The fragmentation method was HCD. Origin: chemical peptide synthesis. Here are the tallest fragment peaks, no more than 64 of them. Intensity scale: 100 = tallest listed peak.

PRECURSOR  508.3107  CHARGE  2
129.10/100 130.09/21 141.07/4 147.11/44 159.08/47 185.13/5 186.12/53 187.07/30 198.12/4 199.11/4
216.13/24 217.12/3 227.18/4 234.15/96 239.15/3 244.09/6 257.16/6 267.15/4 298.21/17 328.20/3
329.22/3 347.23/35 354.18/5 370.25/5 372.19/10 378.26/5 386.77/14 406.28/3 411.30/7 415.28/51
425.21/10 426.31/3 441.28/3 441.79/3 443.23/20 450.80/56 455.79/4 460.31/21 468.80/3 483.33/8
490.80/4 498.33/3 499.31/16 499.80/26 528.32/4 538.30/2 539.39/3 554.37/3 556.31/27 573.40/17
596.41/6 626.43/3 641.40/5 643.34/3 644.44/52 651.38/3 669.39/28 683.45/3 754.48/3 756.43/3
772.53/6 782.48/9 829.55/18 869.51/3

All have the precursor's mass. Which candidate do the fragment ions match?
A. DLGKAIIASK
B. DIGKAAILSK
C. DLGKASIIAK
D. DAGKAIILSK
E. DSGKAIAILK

Answer: D (DAGKAIILSK).

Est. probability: 0.99
Peak identities:
147.11 y1
234.15 y2
347.23 y3
460.31 y4
573.40 y5
644.44 y6
772.53 y7
386.77 y7^2
829.55 y8
415.28 y8^2
450.80 y9^2
187.07 b2
244.09 b3
372.19 b4
443.23 b5
556.31 b6
669.39 b7
782.48 b8
869.51 b9
129.10 y1-H2O
130.09 y1-NH3
216.13 y2-H2O
217.12 y2-NH3
329.22 y3-H2O
626.43 y6-H2O
378.26 y7-NH3^2
406.28 y8-H2O^2
441.79 y9-H2O^2
354.18 b4-H2O
425.21 b5-H2O
538.30 b6-H2O
651.38 b7-H2O
159.08 a2
528.32 a6
641.40 a7
754.48 a8
499.31 prec-H2O^2
499.80 prec-NH3^2
185.13 internal AI
186.12 internal GK
227.18 internal II
257.16 internal AGK
298.21 internal AII
328.20 internal AGKA
370.25 internal GKAI
411.30 internal AIIL
426.31 internal KAII